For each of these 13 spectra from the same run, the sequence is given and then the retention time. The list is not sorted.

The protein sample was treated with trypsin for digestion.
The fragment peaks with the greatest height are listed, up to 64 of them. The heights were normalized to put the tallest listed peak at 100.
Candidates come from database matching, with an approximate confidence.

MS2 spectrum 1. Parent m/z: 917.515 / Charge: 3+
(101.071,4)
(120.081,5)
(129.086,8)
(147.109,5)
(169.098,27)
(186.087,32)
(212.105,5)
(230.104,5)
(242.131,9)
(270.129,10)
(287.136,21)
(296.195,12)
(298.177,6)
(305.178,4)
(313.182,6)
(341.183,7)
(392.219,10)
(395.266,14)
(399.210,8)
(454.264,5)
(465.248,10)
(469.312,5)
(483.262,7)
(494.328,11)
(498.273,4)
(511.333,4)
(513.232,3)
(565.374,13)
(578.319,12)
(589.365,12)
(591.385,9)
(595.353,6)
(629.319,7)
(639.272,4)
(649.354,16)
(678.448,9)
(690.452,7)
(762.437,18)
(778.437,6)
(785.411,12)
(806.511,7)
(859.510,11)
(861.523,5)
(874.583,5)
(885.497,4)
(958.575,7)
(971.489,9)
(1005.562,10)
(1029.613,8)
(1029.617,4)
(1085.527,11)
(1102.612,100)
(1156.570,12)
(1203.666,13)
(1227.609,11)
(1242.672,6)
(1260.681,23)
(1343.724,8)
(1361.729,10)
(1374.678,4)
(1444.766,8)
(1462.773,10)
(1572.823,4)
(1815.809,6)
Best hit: GQTPVPVVVVALQTTGTPSGVIASVSGTK, very high
Labelled peaks:
| m/z | ion |
|---|---|
| 101.071 | Imm-Q |
| 186.087 | b2 |
| 287.136 | b3 |
| 296.195 | internal VPV |
| 298.177 | internal TPV |
| 305.178 | y3 |
| 341.183 | internal PSGV |
| 392.219 | y4 |
| 395.266 | internal VPVV |
| 454.264 | internal PSGVI |
| 465.248 | b5-H2O |
| 483.262 | b5 |
| 565.374 | internal PVVVVA |
| 578.319 | y6 |
| 591.385 | internal PVPVVV |
| 649.354 | y7 |
| 762.437 | y8 |
| 778.437 | b8 |
| 859.510 | b9-H2O |
| 958.575 | b10-H2O |
| 1005.562 | y11 |
| 1029.613 | b11-H2O |
| 1102.612 | y12 |
| 1203.666 | y13 |
| 1242.672 | y14-H2O |
| 1260.681 | y14 |
| 1343.724 | y15-H2O |
| 1361.729 | y15 |
| 1444.766 | y16-H2O |
| 1462.773 | y16 |
| 1572.823 | y17-H2O |
RT: 72.1 min

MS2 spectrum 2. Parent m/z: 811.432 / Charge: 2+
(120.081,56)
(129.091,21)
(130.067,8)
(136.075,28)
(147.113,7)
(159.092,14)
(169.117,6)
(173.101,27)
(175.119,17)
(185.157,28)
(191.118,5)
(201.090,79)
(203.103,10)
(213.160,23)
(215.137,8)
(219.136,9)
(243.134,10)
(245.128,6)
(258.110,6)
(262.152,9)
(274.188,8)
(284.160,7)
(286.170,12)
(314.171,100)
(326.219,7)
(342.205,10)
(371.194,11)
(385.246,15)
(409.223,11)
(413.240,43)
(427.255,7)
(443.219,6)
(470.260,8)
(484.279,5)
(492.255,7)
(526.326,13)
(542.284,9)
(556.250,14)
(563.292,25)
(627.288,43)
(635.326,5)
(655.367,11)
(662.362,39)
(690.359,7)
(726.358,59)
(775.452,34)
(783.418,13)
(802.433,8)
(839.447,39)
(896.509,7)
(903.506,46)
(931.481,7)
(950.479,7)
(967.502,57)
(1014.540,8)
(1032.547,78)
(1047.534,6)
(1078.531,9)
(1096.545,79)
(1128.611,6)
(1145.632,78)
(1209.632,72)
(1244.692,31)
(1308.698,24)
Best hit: AEIVLEQIVAM[Oxidation]FSR, very high
Labelled peaks:
| m/z | ion |
|---|---|
| 120.081 | Imm-F |
| 175.119 | y1 |
| 201.090 | b2 |
| 213.160 | internal IV |
| 215.137 | internal EI-CO |
| 243.134 | internal EI |
| 245.128 | y2-NH3 |
| 258.110 | internal EQ |
| 262.152 | y2 |
| 314.171 | b3 |
| 342.205 | internal EIV |
| 371.194 | internal LEQ |
| 385.246 | a4 |
| 409.223 | y3 |
| 413.240 | b4 |
| 470.260 | internal VLEQ |
| 484.279 | internal LEQI |
| 492.255 | y4-CH4SO |
| 526.326 | b5 |
| 556.250 | y4 |
| 563.292 | y5-CH4SO |
| 627.288 | y5 |
| 655.367 | b6 |
| 662.362 | y6-CH4SO |
| 726.358 | y6 |
| 775.452 | y7-CH4SO |
| 783.418 | b7 |
| 802.433 | precursor-H2O^2 |
| 839.447 | y7 |
| 896.509 | b8 |
| 903.506 | y8-CH4SO |
| 950.479 | y8-NH3 |
| 967.502 | y8 |
| 1032.547 | y9-CH4SO |
| 1078.531 | y9-H2O |
| 1096.545 | y9 |
| 1145.632 | y10-CH4SO |
| 1209.632 | y10 |
| 1244.692 | y11-CH4SO |
| 1308.698 | y11 |
RT: 83.7 min

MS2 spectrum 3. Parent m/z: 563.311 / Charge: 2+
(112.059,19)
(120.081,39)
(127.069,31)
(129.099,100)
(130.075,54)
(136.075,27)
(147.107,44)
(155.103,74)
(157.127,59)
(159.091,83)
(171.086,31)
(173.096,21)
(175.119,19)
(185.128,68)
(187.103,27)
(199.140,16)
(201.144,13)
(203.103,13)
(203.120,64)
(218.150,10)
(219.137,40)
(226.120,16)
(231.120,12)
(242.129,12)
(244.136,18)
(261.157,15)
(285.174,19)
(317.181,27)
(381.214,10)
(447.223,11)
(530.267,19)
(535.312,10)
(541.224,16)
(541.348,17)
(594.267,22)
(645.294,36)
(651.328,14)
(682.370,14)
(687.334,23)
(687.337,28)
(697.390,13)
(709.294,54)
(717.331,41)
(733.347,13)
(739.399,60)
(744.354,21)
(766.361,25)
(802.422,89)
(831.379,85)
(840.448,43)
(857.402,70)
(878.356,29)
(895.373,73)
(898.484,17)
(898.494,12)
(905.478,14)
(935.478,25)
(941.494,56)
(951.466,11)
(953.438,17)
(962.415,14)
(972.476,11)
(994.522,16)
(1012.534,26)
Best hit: LATTGTLSYAK, very high
Labelled peaks:
| m/z | ion |
|---|---|
| 136.075 | Imm-Y |
| 185.128 | b2 |
| 218.150 | y2 |
| 381.214 | y3 |
| 739.399 | y7 |
| 840.448 | y8 |
| 941.494 | y9 |
| 994.522 | y10-H2O |
| 1012.534 | y10 |
RT: 11.9 min

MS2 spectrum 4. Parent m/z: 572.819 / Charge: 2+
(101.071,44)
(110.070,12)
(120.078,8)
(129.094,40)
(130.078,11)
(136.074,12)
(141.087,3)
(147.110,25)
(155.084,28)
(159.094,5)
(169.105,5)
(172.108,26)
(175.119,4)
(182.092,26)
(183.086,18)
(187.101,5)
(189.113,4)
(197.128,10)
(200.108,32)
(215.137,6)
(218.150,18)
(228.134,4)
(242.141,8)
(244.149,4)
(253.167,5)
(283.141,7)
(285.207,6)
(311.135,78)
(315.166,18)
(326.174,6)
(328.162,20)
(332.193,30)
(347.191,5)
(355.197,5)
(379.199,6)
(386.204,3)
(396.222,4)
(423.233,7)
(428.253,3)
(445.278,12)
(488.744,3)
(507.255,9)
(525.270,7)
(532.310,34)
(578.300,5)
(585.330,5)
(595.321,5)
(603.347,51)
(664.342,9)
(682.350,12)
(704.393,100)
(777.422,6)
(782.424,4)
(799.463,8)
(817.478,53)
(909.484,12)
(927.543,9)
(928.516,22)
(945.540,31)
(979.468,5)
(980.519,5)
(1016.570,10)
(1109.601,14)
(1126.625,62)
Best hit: QAQLTASINAK, very high
Labelled peaks:
| m/z | ion |
|---|---|
| 101.071 | a1 |
| 172.108 | a2 |
| 182.092 | b2-H2O |
| 197.128 | internal LT-H2O |
| 215.137 | internal LT |
| 218.150 | y2 |
| 228.134 | internal IN |
| 311.135 | b3-NH3 |
| 315.166 | y3-NH3 |
| 328.162 | b3 |
| 332.193 | y3 |
| 386.204 | internal ASIN |
| 423.233 | b4-H2O |
| 428.253 | y4-NH3 |
| 445.278 | y4 |
| 525.270 | b5-NH3 |
| 532.310 | y5 |
| 585.330 | y6-H2O |
| 595.321 | b6-H2O |
| 603.347 | y6 |
| 682.350 | b7-H2O |
| 704.393 | y7 |
| 799.463 | y8-H2O |
| 817.478 | y8 |
| 909.484 | b9-H2O |
| 928.516 | y9-NH3 |
| 945.540 | y9 |
| 980.519 | b10-H2O |
| 1016.570 | y10 |
RT: 9.8 min

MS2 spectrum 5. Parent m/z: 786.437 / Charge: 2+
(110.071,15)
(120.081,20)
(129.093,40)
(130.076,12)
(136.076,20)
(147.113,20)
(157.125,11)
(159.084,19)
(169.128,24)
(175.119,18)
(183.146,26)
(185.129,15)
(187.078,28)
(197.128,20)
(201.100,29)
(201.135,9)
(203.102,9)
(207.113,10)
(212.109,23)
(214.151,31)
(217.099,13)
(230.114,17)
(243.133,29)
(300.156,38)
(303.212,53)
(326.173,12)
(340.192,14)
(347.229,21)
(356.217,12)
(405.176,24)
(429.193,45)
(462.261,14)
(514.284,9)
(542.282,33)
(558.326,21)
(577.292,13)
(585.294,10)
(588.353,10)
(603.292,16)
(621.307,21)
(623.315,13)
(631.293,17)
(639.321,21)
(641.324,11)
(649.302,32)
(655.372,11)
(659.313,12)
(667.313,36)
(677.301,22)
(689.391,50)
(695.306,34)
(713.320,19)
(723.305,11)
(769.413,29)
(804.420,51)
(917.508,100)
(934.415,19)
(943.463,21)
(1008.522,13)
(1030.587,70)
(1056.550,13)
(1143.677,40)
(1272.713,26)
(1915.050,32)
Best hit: DALELILDTGIDKR, very high
Labelled peaks:
| m/z | ion |
|---|---|
| 175.119 | y1 |
| 300.156 | b3 |
| 303.212 | y2 |
| 356.217 | internal LEL |
| 429.193 | b4 |
| 514.284 | a5 |
| 542.282 | b5 |
| 588.353 | y5 |
| 655.372 | b6 |
| 689.391 | y6 |
| 804.420 | y7 |
| 917.508 | y8 |
| 1030.587 | y9 |
| 1143.677 | y10 |
| 1272.713 | y11 |
RT: 59.7 min

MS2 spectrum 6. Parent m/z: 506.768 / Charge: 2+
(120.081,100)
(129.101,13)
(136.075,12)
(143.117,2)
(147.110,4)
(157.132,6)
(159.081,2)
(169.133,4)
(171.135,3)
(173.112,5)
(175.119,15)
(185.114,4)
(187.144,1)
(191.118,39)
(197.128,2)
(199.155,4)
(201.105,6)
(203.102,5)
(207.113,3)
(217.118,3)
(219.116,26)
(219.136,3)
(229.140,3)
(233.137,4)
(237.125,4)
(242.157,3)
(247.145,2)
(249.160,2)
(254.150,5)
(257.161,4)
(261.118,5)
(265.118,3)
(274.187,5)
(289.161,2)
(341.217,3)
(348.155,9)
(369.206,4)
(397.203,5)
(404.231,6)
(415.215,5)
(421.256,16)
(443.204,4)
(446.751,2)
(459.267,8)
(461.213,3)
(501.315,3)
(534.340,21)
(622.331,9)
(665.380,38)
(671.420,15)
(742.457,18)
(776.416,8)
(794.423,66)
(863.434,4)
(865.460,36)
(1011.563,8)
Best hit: FAEMIFVR, very high
Labelled peaks:
| m/z | ion |
|---|---|
| 120.081 | Imm-F |
| 175.119 | y1 |
| 191.118 | a2 |
| 201.105 | b2-H2O |
| 219.116 | b2 |
| 247.145 | internal FV |
| 257.161 | y2-NH3 |
| 274.187 | y2 |
| 348.155 | b3 |
| 404.231 | y3-NH3 |
| 421.256 | y3 |
| 534.340 | y4 |
| 665.380 | y5 |
| 776.416 | y6-H2O |
| 794.423 | y6 |
| 865.460 | y7 |
RT: 45.6 min

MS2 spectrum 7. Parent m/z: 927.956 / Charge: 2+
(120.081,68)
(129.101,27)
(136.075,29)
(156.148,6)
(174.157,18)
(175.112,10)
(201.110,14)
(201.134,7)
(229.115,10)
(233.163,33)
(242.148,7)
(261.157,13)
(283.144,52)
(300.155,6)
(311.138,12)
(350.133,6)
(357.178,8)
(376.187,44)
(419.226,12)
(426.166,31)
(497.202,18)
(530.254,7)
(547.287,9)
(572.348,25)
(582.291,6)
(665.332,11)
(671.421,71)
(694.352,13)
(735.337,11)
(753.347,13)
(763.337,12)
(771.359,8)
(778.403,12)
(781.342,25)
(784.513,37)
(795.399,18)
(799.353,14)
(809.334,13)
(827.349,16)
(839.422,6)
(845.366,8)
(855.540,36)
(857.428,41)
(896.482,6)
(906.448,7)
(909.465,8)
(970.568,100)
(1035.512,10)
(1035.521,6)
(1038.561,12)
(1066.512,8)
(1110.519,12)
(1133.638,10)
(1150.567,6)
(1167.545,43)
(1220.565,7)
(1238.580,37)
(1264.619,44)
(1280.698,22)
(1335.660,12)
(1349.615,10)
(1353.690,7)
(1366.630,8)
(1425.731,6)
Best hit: FIDLQAGWETFQNTGK, very high
Labelled peaks:
| m/z | ion |
|---|---|
| 120.081 | Imm-F |
| 129.101 | y1-H2O |
| 233.163 | a2 |
| 261.157 | b2 |
| 357.178 | internal DLQ |
| 376.187 | b3 |
| 419.226 | y4 |
| 530.254 | y5-NH3 |
| 547.287 | y5 |
| 694.352 | y6 |
| 795.399 | y7 |
| 1110.519 | y9 |
| 1167.545 | y10 |
| 1220.565 | y11-H2O |
| 1238.580 | y11 |
| 1349.615 | y12-NH3 |
| 1366.630 | y12 |
RT: 58.0 min

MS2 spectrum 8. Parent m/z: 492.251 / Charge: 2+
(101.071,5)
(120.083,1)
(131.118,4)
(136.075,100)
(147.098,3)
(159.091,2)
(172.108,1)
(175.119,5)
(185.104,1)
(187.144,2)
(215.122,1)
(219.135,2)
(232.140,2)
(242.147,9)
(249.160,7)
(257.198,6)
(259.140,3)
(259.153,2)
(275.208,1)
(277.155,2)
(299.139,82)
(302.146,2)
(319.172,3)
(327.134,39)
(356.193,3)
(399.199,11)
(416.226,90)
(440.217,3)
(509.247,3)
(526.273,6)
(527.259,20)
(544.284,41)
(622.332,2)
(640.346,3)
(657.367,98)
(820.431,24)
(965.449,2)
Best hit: YYIQPSGR, high; YYLQPSGR, very low
Leucine and isoleucine cannot be told apart here.
Labelled peaks for the leading candidate:
| m/z | ion |
|---|---|
| 101.071 | Imm-Q |
| 136.075 | Imm-Y |
| 175.119 | y1 |
| 232.140 | y2 |
| 249.160 | internal YI-CO |
| 277.155 | internal YI |
| 299.139 | a2 |
| 302.146 | y3-NH3 |
| 319.172 | y3 |
| 327.134 | b2 |
| 399.199 | y4-NH3 |
| 416.226 | y4 |
| 440.217 | b3 |
| 526.273 | y5-H2O |
| 527.259 | y5-NH3 |
| 544.284 | y5 |
| 640.346 | y6-NH3 |
| 657.367 | y6 |
| 820.431 | y7 |
RT: 7.4 min

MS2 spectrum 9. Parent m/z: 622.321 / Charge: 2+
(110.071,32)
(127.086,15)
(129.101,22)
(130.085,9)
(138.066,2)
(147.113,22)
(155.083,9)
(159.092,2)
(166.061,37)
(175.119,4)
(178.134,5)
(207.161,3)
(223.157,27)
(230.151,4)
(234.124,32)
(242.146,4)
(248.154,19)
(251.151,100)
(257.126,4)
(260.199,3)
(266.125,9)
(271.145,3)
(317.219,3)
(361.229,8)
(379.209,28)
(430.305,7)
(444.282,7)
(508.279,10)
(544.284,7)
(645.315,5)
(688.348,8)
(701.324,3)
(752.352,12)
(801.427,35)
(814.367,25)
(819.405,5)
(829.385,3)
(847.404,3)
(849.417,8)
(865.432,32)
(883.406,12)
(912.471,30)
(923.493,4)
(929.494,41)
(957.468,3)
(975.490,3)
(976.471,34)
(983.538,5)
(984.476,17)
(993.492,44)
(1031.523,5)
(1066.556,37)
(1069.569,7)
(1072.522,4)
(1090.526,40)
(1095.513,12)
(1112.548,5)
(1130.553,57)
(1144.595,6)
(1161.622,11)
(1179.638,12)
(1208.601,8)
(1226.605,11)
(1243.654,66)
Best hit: LHQLEDM[Oxidation]LTK, very high
Labelled peaks:
| m/z | ion |
|---|---|
| 110.071 | Imm-H |
| 129.101 | y1-H2O |
| 130.085 | y1-NH3 |
| 147.113 | y1 |
| 223.157 | a2 |
| 230.151 | y2-H2O |
| 251.151 | b2 |
| 266.125 | internal HQ |
| 379.209 | b3 |
| 444.282 | y4-CH4SO |
| 508.279 | y4 |
| 688.348 | y6-CH4SO |
| 752.352 | y6 |
| 819.405 | b7-CH4SO |
| 865.432 | y7 |
| 883.406 | b7 |
| 929.494 | y8-CH4SO |
| 975.490 | y8-H2O |
| 976.471 | y8-NH3 |
| 993.492 | y8 |
| 1066.556 | y9-CH4SO |
| 1112.548 | y9-H2O |
| 1130.553 | y9 |
RT: 8.3 min

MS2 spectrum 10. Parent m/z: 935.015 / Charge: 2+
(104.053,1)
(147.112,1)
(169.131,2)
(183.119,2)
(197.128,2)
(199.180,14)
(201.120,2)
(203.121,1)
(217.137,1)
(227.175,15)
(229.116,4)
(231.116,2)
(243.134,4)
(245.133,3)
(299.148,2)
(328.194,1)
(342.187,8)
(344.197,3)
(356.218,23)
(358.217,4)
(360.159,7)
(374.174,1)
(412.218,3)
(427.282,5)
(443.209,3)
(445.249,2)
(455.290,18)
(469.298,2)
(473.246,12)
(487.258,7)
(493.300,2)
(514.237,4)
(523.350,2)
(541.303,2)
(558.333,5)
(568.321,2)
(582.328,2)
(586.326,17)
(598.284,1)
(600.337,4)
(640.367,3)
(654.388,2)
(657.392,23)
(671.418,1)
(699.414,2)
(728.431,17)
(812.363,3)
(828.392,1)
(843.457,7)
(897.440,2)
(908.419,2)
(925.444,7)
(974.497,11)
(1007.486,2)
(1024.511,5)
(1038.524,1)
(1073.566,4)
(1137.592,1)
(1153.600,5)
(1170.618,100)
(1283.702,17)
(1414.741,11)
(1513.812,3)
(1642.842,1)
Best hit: LIEVMLPVMDAPSNLVK, very high
Labelled peaks:
| m/z | ion |
|---|---|
| 104.053 | Imm-M |
| 147.112 | y1 |
| 197.128 | internal PV |
| 199.180 | a2 |
| 203.121 | internal VM-CO |
| 217.137 | internal ML-CO |
| 227.175 | b2 |
| 229.116 | internal EV |
| 231.116 | internal VM |
| 243.134 | internal IE |
| 245.133 | internal ML |
| 342.187 | internal MLP |
| 344.197 | internal VML |
| 356.218 | b3 |
| 360.159 | internal EVM |
| 412.218 | internal PSNL |
| 455.290 | b4 |
| 473.246 | internal IEVM |
| 558.333 | a5 |
| 568.321 | b5-H2O |
| 586.326 | b5 |
| 640.367 | y6-NH3 |
| 657.392 | y6 |
| 671.418 | a6 |
| 699.414 | b6 |
| 728.431 | y7 |
| 843.457 | y8 |
| 974.497 | y9 |
| 1073.566 | y10 |
| 1153.600 | y11-NH3 |
| 1170.618 | y11 |
| 1283.702 | y12 |
| 1414.741 | y13 |
| 1513.812 | y14 |
| 1642.842 | y15 |
RT: 72.2 min

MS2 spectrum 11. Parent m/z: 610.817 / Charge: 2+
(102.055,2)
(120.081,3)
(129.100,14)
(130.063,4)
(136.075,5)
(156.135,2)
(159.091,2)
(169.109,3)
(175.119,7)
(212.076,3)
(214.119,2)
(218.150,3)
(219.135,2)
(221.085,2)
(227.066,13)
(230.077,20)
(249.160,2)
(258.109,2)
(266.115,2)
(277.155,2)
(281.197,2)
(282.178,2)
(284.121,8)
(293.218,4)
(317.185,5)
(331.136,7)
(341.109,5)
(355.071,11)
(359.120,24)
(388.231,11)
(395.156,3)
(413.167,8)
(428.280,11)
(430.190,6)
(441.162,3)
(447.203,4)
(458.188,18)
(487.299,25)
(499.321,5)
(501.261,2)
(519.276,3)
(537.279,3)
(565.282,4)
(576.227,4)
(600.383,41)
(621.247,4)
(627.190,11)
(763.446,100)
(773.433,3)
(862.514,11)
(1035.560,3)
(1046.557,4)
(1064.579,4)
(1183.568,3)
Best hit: [Acetyl]-SDNVYIVAAAR, very high
Labelled peaks:
| m/z | ion |
|---|---|
| 102.055 | a1 |
| 136.075 | Imm-Y |
| 175.119 | y1 |
| 214.119 | internal NV |
| 227.066 | b2-H2O |
| 230.077 | internal DN |
| 249.160 | internal YI-CO |
| 277.155 | internal YI |
| 341.109 | b3-H2O |
| 359.120 | b3 |
| 388.231 | y4 |
| 441.162 | b4-NH3 |
| 458.188 | b4 |
| 487.299 | y5 |
| 600.383 | y6 |
| 621.247 | b5 |
| 763.446 | y7 |
| 862.514 | y8 |
RT: 39.6 min

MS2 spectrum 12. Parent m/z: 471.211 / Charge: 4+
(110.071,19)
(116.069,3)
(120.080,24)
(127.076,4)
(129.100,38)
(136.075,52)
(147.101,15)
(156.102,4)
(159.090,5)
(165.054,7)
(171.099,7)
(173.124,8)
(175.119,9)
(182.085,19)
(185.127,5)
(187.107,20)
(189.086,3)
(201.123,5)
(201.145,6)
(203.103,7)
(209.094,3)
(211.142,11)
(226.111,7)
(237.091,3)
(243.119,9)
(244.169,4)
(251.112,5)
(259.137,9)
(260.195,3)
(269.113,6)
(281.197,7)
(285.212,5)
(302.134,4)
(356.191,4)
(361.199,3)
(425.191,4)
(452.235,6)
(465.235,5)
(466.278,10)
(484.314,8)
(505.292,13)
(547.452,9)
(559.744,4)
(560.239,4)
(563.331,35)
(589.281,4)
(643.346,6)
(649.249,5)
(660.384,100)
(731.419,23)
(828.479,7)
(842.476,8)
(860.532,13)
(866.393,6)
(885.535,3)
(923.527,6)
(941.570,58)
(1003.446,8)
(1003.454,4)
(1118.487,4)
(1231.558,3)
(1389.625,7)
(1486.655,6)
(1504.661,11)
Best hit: YDVDGTIDHNYHYNR, very high
Labelled peaks:
| m/z | ion |
|---|---|
| 110.071 | Imm-H |
| 136.075 | Imm-Y |
| 175.119 | y1 |
| 425.191 | y6-NH3^2 |
| 559.744 | y8^2 |
| 589.281 | y4 |
| 866.393 | y6 |
| 1003.446 | y7 |
| 1118.487 | y8 |
| 1231.558 | y9 |
| 1389.625 | y11 |
| 1486.655 | y12-H2O |
| 1504.661 | y12 |
RT: 11.0 min

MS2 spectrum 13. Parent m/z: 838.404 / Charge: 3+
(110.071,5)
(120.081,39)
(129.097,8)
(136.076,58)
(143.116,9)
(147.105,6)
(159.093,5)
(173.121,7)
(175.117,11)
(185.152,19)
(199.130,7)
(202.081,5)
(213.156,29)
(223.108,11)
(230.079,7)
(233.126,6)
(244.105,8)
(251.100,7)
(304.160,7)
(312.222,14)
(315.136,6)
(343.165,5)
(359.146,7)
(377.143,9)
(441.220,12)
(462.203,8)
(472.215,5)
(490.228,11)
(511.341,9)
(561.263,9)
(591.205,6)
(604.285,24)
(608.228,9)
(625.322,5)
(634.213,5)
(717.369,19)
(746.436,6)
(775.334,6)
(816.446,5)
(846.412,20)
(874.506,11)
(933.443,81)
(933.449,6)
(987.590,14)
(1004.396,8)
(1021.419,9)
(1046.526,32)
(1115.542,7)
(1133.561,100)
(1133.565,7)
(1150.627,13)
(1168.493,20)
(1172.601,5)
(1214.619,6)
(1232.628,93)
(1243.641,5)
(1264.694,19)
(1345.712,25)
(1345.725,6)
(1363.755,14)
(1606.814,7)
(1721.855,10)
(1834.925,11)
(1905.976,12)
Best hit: YSNNEALDNFIVSISEIYHER, very high
Labelled peaks:
| m/z | ion |
|---|---|
| 110.071 | Imm-H |
| 120.081 | Imm-F |
| 136.076 | Imm-Y |
| 175.117 | y1 |
| 202.081 | internal SN |
| 223.108 | a2 |
| 230.079 | internal DN |
| 251.100 | b2 |
| 304.160 | y2 |
| 377.143 | internal DNF |
| 441.220 | y3 |
| 490.228 | internal LDNF |
| 591.205 | b5-NH3 |
| 604.285 | y4 |
| 608.228 | b5 |
| 717.369 | y5 |
| 775.334 | b7-NH3 |
| 846.412 | y6 |
| 933.443 | y7 |
| 1004.396 | b9-NH3 |
| 1021.419 | b9 |
| 1046.526 | y8 |
| 1115.542 | y9-H2O |
| 1133.561 | y9 |
| 1168.493 | b10 |
| 1214.619 | y10-H2O |
| 1232.628 | y10 |
| 1345.712 | y11 |
| 1606.814 | y13 |
| 1721.855 | y14 |
| 1834.925 | y15 |
| 1905.976 | y16 |
RT: 80.0 min